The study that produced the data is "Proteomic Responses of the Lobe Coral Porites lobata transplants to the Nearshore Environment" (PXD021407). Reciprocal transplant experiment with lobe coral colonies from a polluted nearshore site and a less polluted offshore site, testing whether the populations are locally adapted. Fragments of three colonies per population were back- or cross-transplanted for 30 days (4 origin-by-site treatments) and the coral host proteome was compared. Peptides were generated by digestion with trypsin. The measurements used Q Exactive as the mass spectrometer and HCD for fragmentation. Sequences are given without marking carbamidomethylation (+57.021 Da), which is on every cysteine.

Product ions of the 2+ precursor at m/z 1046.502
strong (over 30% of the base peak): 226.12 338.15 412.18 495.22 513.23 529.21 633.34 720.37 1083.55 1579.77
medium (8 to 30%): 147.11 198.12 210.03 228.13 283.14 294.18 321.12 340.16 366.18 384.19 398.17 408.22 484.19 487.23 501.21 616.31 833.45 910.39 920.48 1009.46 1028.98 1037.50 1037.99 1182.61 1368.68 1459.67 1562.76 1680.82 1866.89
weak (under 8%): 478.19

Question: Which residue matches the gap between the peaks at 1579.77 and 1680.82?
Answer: Difference 101.05, in line with threonine (T) (residue mass 101.05).

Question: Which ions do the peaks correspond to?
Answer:
y1+: 147.11
y2+: 294.18
y3+: 408.22
y5+: 633.34
y6+: 720.37
y7+: 833.45
y8+: 920.48
y9+: 1083.55
y10+: 1182.61
y12+: 1368.68
y14+: 1579.77
y15+: 1680.82
y17+: 1866.89
b2+: 226.12
b3+: 283.14
b4+: 412.18
b5+: 513.23
b9+: 910.39
b10+: 1009.46
b14+: 1459.67
y5-NH3+: 616.31
y14-NH3+: 1562.76
b5-H2O+: 495.22
a2+: 198.12
a4+: 384.19
precursor-H2O++: 1037.50
precursor-NH3++: 1037.99
internal-PQN: 340.16
internal-PNGE: 398.17
internal-PQNF: 487.23

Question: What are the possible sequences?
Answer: PQGETPNGEVYSLSPQNFK
Match confidence: 0.99

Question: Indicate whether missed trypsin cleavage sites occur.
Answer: No missed cleavages.

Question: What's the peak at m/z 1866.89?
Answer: The peak at m/z 1866.89 comes from y17+, that is, the last 17 residues (GETPNGEVYSLSPQNFK), charge 1+.